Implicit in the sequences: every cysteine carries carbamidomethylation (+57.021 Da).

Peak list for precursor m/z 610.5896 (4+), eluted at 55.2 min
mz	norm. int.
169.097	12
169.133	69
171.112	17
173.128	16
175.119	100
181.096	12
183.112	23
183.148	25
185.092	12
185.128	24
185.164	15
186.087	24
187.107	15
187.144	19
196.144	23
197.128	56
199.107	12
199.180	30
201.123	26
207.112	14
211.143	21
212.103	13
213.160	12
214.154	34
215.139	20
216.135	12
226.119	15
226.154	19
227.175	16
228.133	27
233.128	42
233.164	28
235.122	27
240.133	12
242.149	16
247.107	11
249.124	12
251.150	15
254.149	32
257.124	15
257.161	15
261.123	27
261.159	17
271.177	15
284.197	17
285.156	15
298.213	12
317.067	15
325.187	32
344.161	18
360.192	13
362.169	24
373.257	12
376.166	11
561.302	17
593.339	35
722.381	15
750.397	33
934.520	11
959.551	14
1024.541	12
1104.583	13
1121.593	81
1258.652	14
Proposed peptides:
  VGPVQLPYTLLHPSSKEGLTFR (highly likely)
Mods: none
Formula: C113H179N29O31
Calculated mass: 2438.3322 Da
Intensity explained: 28%
Bond coverage: 7 of 21
Order taken from the database: V1-P3, V4-L11, S14-K16, G18-F21
Fragment ions:
m/z 175.119: y1
m/z 593.339: y5
m/z 722.381: y6
m/z 1024.541: y9
m/z 1121.593: y10
m/z 561.302: y10^2
m/z 1258.652: y11
m/z 254.149: b3
m/z 226.154: a3
m/z 325.187: int. PVQ
m/z 344.161: int. PYT-H2O
m/z 362.169: int. PYT

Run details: Cleavage enzyme: trypsin. The fragments were produced by HCD.